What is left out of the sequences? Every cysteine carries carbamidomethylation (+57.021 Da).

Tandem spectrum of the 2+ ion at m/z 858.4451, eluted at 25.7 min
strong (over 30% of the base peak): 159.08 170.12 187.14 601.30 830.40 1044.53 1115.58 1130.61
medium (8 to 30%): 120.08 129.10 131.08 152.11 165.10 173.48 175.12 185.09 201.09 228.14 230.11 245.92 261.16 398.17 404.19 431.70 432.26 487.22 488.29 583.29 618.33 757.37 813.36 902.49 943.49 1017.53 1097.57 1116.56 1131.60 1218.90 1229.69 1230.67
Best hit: TGAEGAVLDEAK(+86.04)NINK
Match probability: 0.90
Runners-up: n/a
Formula: C72H122N20O28
Theoretical neutral mass: 1714.8737 Da
Precursor mass error: +1.1 ppm
Bonds covered: 8 of 15
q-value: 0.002
Order not shown by the fragments: T1-G2, E4-A6, E10-K12, N13-I14, N15-K16
Peak assignments:
* 129.10 = y1-H2O
* 131.08 = a2
* 159.08 = b2
* 228.14 = GAV internal
* 230.11 = b3
* 261.16 = y2
* 398.17 = b5-H2O
* 488.29 = y4
* 902.49 = y7
* 1017.53 = y8
* 1130.61 = y9
* 1229.69 = y10

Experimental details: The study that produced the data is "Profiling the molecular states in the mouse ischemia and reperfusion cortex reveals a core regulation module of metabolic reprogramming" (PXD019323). Biological source: Mus musculus. Protease for the digest: trypsin. MS instrument: Q Exactive Plus | fragmentation: HCD.